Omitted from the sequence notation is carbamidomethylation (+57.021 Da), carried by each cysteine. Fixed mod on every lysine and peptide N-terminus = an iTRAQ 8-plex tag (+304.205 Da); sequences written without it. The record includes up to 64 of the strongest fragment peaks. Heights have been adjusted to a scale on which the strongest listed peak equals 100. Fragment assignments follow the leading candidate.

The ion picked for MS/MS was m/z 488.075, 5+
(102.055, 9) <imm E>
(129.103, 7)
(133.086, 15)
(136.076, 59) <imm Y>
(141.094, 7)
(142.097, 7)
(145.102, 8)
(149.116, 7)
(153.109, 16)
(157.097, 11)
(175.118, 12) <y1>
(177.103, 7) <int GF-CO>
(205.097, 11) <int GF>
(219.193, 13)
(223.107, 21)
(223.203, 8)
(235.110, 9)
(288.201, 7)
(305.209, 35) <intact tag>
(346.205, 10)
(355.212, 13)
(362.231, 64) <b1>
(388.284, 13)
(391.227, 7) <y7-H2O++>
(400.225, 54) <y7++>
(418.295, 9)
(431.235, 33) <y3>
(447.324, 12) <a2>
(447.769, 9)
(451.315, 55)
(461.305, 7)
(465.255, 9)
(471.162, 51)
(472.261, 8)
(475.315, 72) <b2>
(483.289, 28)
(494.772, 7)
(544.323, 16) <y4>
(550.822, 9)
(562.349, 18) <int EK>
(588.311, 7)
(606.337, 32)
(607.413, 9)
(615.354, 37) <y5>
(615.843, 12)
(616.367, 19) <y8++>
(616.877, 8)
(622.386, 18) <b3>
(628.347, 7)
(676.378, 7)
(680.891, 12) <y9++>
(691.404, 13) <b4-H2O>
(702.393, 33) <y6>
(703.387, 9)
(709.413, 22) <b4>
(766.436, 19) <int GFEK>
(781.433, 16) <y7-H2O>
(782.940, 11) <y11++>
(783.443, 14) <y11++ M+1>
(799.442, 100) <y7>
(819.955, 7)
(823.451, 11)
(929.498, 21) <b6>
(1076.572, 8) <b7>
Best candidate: GIFSYGFEKPSAIQQR [0.99]
Theoretical neutral mass: 2435.3423 Da; Matched intensity: 61%; Bond coverage: 14 of 15; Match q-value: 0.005; From protein: RNA helicase (PHATR_25743, B5Y531); Residues: 55-70; Species: Phaeodactylum tricornutum; Precursor neutral mass: 2435.339 Da

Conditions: Organism(s): Phaeodactylum tricornutum. Sample conditions: material: cells. Protein digestion was performed with trypsin. The peptides were measured on LTQ Orbitrap Velos.